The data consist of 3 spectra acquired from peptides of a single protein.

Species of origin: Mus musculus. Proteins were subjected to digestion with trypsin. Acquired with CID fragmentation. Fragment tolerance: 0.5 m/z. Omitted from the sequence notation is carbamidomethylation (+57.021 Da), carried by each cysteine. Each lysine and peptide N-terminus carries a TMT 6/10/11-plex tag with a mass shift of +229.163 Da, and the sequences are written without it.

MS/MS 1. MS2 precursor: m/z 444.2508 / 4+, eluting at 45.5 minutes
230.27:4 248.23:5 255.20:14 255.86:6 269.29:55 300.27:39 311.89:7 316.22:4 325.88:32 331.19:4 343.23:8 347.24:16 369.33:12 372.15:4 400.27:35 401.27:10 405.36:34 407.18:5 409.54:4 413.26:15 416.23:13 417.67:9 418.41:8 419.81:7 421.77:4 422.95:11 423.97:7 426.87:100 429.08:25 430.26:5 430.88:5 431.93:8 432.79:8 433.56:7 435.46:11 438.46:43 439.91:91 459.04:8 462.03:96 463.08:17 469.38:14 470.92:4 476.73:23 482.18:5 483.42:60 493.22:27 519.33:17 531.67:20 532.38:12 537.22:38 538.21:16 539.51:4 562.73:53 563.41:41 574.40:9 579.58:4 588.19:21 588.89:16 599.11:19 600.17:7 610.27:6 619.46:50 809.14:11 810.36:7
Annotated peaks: 347.24 y3, 599.11 y5, 300.27 y5^2, 809.14 y7, 405.36 y7^2, 562.73 y10^2, 619.46 y11^2, 413.26 y11^3, 459.04 y12^3, 400.27 b2, 537.22 b3, 269.29 b3^2, 325.88 b4^2, 369.33 b5^2, 426.87 b6^2, 483.42 b7^2, 531.67 b8^2, 588.19 b9^2, 438.46 b10^3, 476.73 b11^3, 372.15 a2, 462.03 y4 or y8^2, 519.33 y9^2 or b3-H2O, 439.91 prec-H2O^4, 401.27 b2 isotope, 538.21 b3 isotope, 600.17 y5 isotope
Peptide call: GLHLSDIPIHDATR (very strong, 99%)

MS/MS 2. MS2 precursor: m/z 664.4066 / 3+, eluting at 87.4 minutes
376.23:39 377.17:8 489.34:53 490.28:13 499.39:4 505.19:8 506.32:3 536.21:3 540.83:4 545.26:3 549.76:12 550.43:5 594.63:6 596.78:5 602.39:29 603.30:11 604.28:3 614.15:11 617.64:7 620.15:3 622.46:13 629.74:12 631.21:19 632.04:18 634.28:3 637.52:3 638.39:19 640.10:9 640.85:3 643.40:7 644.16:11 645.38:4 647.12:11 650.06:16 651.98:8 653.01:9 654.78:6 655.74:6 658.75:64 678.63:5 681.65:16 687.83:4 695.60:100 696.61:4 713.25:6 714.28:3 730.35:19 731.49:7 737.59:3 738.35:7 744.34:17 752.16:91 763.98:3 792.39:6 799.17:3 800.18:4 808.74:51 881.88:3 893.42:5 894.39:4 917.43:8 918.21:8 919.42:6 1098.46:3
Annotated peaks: 376.23 y1, 489.34 y2, 602.39 y3, 730.35 y4, 893.42 y5, 596.78 y8^2, 549.76 b8^2, 695.60 b10^2, 752.16 b11^2, 808.74 b12^2, 622.46 b9-H2O^2, 631.21 b9^2 or y9-H2O^2, 658.75 prec-H2O^3, 377.17 y1 isotope, 490.28 y2 isotope, 603.30 y3 isotope, 731.49 y4 isotope
Peptide call: RINVSPTTYQLLK (very strong, 99%)

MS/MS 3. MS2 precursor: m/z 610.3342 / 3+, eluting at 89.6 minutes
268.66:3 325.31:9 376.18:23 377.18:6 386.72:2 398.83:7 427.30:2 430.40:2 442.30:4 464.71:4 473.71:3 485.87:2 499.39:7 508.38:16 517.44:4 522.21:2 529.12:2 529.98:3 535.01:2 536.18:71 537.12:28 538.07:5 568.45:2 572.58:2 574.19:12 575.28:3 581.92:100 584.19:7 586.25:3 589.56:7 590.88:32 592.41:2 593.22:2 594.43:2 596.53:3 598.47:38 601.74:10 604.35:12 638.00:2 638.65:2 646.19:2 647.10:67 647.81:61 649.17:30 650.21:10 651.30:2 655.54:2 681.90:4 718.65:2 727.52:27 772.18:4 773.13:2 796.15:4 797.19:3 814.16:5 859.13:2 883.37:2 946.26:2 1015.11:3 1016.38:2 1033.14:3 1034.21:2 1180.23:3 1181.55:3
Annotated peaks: 376.18 y1, 536.18 y2, 268.66 y2^2, 649.17 y3, 325.31 y3^2, 398.83 y4^2, 442.30 y5^2, 772.18 b5, 430.40 b6^2, 946.26 b7, 473.71 b7^2, 517.44 b8^2, 590.88 b9^2, 647.10 b10^2, 464.71 b7-H2O^2, 1016.38 b8-NH3, 508.38 b8-H2O^2, 581.92 b9-H2O^2, 727.52 b11^2 or y11-H2O^2, 604.35 prec-H2O^3, 377.18 y1 isotope, 537.12 y2 isotope, 773.13 b5 isotope
Peptide call: QATLESSSFLCK (very strong, 99%)

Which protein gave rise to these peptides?
Guanylate cyclase soluble subunit alpha-2 (Gucy1a2, F8VQK3).

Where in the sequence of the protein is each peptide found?
QATLESSSFLCK (215-226), GLHLSDIPIHDATR (435-448), RINVSPTTYQLLK (653-665).

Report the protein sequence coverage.
39 of the 730 residues, or 5%.